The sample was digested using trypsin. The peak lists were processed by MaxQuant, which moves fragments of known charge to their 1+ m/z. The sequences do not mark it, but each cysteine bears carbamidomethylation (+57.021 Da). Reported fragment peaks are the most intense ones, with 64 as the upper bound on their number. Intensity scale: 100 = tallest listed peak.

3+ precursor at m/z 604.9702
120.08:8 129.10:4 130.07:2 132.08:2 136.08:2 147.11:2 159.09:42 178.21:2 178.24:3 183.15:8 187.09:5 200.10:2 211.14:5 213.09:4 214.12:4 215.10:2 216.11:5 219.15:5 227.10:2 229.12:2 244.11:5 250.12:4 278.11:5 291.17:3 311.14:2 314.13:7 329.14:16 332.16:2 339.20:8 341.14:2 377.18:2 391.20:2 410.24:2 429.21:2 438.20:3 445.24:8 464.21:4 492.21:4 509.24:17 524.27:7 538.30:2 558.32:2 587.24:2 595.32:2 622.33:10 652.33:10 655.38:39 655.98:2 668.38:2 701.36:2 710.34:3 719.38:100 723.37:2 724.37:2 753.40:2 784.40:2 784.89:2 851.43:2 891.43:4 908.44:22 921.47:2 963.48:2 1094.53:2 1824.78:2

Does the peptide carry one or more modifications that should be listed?
Yes, the peptide carries oxidation on M14.

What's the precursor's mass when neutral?
Taking the proton mass 1.00728 off the m/z and then multiplying by 3 gives 1811.889 Da.

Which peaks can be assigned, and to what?
719.38: y7
159.09: immonium W
655.38: y7-CH4SO
908.44: b9
509.24: y5
652.33: b6
622.33: y6
339.20: int. PIQ
445.24: y5-CH4SO
183.15: int. PI-CO
524.27: b5
314.13: b3
244.11: int. GW
216.11: int. GW-CO
211.14: int. PI
213.09: b2
129.10: y1-H2O
891.43: b9-NH3
492.21: y5-NH3
291.17: y3
438.20: y4
538.30: int. PIQAQ
851.43: b8
595.32: int. PIQAQG
200.10: int. QA
701.36: y7-H2O
429.21: int. PIAM(+15.99)
558.32: y6-CH4SO
410.24: int. PIQA
723.37: b7
147.11: y1
1094.53: b10

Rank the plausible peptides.
DPTPIQAQGWPIAM(+15.99)SGK
Match confidence: confident, 99%